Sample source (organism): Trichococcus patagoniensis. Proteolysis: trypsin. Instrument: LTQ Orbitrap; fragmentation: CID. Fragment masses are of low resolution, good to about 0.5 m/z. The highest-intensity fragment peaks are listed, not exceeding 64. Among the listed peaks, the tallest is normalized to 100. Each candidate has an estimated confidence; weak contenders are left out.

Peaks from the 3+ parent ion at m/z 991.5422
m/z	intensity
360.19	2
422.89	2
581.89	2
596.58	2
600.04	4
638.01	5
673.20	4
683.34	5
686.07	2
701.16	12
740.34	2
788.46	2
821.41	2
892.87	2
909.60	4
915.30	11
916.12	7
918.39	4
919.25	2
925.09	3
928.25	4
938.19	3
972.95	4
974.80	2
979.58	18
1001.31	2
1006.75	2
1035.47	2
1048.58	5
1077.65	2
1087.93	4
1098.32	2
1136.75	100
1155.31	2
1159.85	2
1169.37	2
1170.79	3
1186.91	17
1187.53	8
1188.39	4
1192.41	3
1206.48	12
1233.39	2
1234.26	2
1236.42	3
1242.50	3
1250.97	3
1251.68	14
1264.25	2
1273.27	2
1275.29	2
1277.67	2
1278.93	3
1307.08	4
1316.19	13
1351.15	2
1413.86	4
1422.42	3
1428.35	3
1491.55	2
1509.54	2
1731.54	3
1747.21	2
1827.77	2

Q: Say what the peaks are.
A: 928.25 is y10, 1098.32 is y12 +GI, 918.39 is y19++, 974.80 is y20++ +I, 1087.93 is y22++ +PE, 1136.75 is y23++ +P, 1186.91 is y24++ +T, 1251.68 is y25++ +E, 1316.19 is y26++ +E, 915.30 is y27+++ +L, 1422.42 is y28++ +V, 600.04 is b5, 701.16 is b6 +T, 1509.54 is b14, 1236.42 is b24++, 1242.50 is y25-H2O++, 1307.08 is y26-H2O++, 1206.48 is b11-H2O, 673.20 is a6

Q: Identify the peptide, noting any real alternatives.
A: {"EVLEETPPEISADVIDHGIVLTGGGALLK": 0.99}

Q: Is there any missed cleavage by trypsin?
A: No missed sites.